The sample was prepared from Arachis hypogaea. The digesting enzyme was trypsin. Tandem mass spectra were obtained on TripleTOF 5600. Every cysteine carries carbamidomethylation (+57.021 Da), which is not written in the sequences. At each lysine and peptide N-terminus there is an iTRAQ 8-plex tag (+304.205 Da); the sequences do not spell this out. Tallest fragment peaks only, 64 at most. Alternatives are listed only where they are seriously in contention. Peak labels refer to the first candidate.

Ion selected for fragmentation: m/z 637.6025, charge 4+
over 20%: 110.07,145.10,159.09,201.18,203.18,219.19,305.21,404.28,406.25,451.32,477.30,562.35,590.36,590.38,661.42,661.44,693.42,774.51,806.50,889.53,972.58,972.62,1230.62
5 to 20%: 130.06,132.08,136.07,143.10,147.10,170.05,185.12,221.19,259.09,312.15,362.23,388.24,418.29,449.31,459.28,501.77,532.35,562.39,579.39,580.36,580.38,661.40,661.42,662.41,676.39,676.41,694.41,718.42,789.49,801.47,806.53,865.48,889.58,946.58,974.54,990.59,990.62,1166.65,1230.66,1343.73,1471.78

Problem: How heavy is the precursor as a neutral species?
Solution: That works out to 2546.381 Da: (m/z − 1.00728) × 4.

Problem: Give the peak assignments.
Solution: 451.32 is y1 +K, 580.36 is y2 +E, 694.41 is y3 +N, 404.28 is b1 +V, 532.35 is b2 +Q, 718.42 is b3 +W, 501.77 is b5^2 +M[+15.9949]H, 1230.62 is b7 +ID, 1343.73 is b8 +L, 1471.78 is b10 +AG, 562.35 is y2-H2O, 676.39 is y3-H2O, 801.47 is b4-CH4SO

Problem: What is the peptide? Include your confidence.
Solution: VQWM[+15.9949]HIDLAGPVWNEK, probability 0.98

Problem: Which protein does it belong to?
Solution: Cytosol aminopeptidase domain-containing protein (Ahy_A01g001368, A0A445EN18), residues 538 to 553; it is shared, with other genes numbering 1.